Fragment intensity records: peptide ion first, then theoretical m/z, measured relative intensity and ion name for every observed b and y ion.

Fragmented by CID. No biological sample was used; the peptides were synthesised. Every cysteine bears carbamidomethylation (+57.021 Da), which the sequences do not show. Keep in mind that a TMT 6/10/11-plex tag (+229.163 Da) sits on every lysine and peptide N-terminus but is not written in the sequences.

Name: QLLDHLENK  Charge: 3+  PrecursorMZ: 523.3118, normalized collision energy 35
836.483  13 "b5", 732.445  22 "y4", 699.424  46 "b4", 619.361  71 "y3", 605.853  3 "y8^2+"
596.830  11 "b8^2+", 584.397  8 "b3", 539.808  24 "b7^2+", 492.769  2 "y6^2+", 490.319  38 "y2"
475.287  20 "b6^2+", 471.313  4 "b2", 435.256  16 "y5^2+", 418.745  100 "b5^2+", 376.276  10 "y1"
366.726  3 "y4^2+", 358.229  3 "b1"

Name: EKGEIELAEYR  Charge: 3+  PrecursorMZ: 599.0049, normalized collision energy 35
893.473  2 "y7", 810.948  5 "b10^2+", 729.416  100 "b9^2+", 718.901  5 "y10^2+", 716.471  2 "b2"
664.895  31 "b8^2+", 651.346  7 "y5", 629.376  21 "b7^2+", 572.834  17 "b6^2+", 508.313  5 "b5^2+"
451.771  14 "b4^2+", 359.213  2 "b1", 338.182  43 "y2"

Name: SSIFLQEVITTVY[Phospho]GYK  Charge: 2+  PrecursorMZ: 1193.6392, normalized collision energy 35
1983.044  3 "y14", 1869.960  8 "y13", 1847.939  2 "b14", 1790.918  9 "b13", 1722.892  9 "y12"
1609.808  2 "y11", 1547.888  5 "b12", 1481.749  14 "y10", 1448.820  6 "b11", 1352.706  35 "y9"
1347.772  28 "b10", 1253.638  47 "y8", 1246.724  77 "b9", 1140.554  100 "y7", 1133.640  89 "b8"
1039.506  35 "y6", 1035.542  20 "y15^2+", 1034.572  53 "b7", 992.026  17 "y14^2+", 938.459  21 "y5"
935.484  5 "y13^2+", 905.529  33 "b6", 861.949  3 "y12^2+", 839.390  32 "y4", 805.407  1 "y11^2+"
777.471  24 "b5", 741.378  6 "y10^2+", 664.387  22 "b4", 627.323  2 "y8^2+", 596.361  14 "y3"
539.339  6 "y2", 517.318  17 "b3", 404.234  7 "b2", 376.276  16 "y1"